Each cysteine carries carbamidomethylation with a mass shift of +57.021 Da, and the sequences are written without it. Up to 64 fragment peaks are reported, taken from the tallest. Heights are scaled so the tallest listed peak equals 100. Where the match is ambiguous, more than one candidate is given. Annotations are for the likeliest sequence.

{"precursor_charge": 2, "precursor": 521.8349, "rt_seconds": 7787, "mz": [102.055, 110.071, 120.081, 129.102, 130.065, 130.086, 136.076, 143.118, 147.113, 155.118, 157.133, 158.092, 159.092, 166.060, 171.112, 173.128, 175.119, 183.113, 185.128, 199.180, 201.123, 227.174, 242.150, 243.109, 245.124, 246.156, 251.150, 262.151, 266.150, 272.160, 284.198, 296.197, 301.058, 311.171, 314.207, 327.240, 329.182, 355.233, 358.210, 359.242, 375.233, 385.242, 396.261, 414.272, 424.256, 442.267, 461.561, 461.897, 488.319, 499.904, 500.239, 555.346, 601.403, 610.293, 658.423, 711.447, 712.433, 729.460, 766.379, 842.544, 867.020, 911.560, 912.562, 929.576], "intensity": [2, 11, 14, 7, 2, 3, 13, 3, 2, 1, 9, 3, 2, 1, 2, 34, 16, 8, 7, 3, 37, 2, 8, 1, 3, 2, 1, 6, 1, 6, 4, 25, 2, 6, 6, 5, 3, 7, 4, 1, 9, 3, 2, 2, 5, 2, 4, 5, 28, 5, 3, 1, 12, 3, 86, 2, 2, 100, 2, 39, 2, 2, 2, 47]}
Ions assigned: 143.12 GI-CO internal, 157.13 IA-CO internal, 158.09 y1-NH3, 171.11 GI internal, 173.13 a2, 175.12 y1, 183.11 b2-H2O, 185.13 IA internal, 199.18 II-CO internal, 201.12 b2, 227.17 II internal, 242.15 IAG internal, 245.12 y2-NH3, 262.15 y2, 272.16 SIA internal, 284.20 GII internal, 296.20 b3-H2O, 314.21 b3, 329.18 SIAG internal, 355.23 IAGI internal, 358.21 y3-NH3, 375.23 y3, 385.24 b4, 414.27 a5, 424.26 b5-H2O, 442.27 b5, 488.32 y4, 555.35 b6, 601.40 y5, 658.42 y6, 711.45 y7-H2O, 712.43 y7-NH3, 729.46 y7, 842.54 y8, 911.56 y9-H2O, 929.58 y9
Candidate sequences:
1. ISIAGIIISR | confident
Modifications: none
Elemental formula: C47H87N13O13
Monoisotopic mass: 1041.6546 Da
Matched intensity: 84%
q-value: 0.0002
Precursor neutral mass: 1041.655 Da
Order not fixed by the main ion series: none

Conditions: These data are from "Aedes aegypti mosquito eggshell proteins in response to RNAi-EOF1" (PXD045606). Species of origin: Aedes aegypti aegypti. The sample: material: eggshell from mature ovarian follicles; extract: 6 M guanidine hydrochloride extraction, gel band; time: 4 days after blood meal. Proteolytic enzyme: trypsin. The measurements were made on Q Exactive Plus.